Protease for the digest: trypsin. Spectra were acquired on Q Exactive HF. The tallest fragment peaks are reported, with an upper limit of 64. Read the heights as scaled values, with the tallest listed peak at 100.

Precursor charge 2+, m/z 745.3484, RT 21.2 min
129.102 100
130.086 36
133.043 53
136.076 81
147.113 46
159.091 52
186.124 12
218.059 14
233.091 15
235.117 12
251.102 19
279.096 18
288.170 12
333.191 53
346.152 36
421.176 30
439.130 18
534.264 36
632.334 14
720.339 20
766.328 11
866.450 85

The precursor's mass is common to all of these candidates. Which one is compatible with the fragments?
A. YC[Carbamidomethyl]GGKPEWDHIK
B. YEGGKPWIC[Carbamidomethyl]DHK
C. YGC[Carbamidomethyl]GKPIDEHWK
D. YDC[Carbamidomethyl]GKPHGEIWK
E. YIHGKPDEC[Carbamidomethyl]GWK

Result: D, YDC[Carbamidomethyl]GKPHGEIWK.

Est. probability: 99%
Marked peaks: 129.102 [y1-H2O]; 130.086 [y1-NH3]; 133.043 [immonium C(cam)]; 136.076 [immonium Y]; 147.113 [y1]; 159.091 [immonium W]; 186.124 [int. GK]; 218.059 [int. C[Carbamidomethyl]G]; 235.117 [int. PH]; 251.102 [a2]; 279.096 [b2]; 333.191 [y2]; 346.152 [int. C[Carbamidomethyl]GK]; 439.130 [b3]; 534.264 [int. PHGEI]; 632.334 [y5]; 720.339 [int. PHGEIW]; 866.450 [y7]